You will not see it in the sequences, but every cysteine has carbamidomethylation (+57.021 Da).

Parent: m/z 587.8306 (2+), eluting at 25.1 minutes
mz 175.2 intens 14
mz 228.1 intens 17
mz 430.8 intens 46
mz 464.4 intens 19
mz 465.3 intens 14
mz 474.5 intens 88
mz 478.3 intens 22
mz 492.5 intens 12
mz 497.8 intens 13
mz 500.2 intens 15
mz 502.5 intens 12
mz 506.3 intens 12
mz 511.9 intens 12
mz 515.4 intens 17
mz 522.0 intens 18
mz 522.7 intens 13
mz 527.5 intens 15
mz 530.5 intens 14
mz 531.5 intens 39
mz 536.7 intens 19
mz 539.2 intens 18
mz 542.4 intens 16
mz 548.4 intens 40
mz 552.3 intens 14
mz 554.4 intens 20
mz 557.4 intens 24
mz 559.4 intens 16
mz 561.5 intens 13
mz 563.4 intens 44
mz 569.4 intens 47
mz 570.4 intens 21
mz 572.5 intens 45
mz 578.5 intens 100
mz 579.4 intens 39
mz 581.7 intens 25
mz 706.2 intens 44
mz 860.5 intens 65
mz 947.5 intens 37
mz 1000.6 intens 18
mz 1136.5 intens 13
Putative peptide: LNSPSKGSTKR
Match probability: 0.99
Modifications: none
Molecular formula: C48H87N17O17
Calculated mass: 1173.6466 Da
Share of listed intensity explained: 43%
Backbone bonds with an ion: 5 of 10
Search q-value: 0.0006
Protein: MAP7 domain-containing protein 3 isoform X1 (MAP7D3, A0ABM5EVY4)
Residues: 212-222
Precursor neutral mass: 1173.647 Da
Identified fragments:
parent-H2O²⁺	578.5
y(9)²⁺	474.5
y(8)	860.5
y(8)²⁺	430.8
y(5)	548.4
y(10)²⁺	531.5
y(9)	947.5
b(10)	1000.6
b(2)	228.1
y(1)	175.2

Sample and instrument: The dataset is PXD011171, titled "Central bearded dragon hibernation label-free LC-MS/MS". Species sampled: Pogona vitticeps. Cleaved with trypsin. Spectra from Orbitrap Fusion Lumos. Fragment masses are of low resolution, good to about 0.5 m/z.